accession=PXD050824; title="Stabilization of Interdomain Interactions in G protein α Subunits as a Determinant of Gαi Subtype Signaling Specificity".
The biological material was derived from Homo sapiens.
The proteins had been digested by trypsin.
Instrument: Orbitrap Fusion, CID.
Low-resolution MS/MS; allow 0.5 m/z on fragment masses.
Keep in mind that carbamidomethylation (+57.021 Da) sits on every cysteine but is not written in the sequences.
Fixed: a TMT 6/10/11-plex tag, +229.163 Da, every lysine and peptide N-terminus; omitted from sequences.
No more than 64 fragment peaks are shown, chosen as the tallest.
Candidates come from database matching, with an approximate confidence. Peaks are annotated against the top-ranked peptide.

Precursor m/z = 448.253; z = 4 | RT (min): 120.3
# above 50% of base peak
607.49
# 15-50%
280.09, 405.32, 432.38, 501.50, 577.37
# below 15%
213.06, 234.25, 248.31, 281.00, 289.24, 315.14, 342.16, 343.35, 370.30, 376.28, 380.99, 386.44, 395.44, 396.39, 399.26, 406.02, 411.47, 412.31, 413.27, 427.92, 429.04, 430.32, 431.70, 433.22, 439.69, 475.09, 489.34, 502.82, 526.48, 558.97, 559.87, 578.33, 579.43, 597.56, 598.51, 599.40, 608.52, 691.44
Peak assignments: {"y8++": 607.49, "y6++": 501.50, "y8+++": 405.32, "b3": 577.37, "b2-H2O": 412.31, "y5++": 427.92, "y8-H2O++": 598.51, "y4++": 370.30, "b5++": 395.44, "y7++": 558.97, "b3 M+1": 578.33, "b2": 430.32, "b1": 343.35, "b2-H2O M+1": 413.27}
Putative peptide: ISM[Oxidation]PDFDLHLK (confident, 99%)
Calculated mass: 1788.9850 Da
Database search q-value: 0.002
Protein: Neuroblast differentiation-associated protein AHNAK (AHNAK, Q09666)
Taxon: Homo sapiens
Observed mass: 1788.983 Da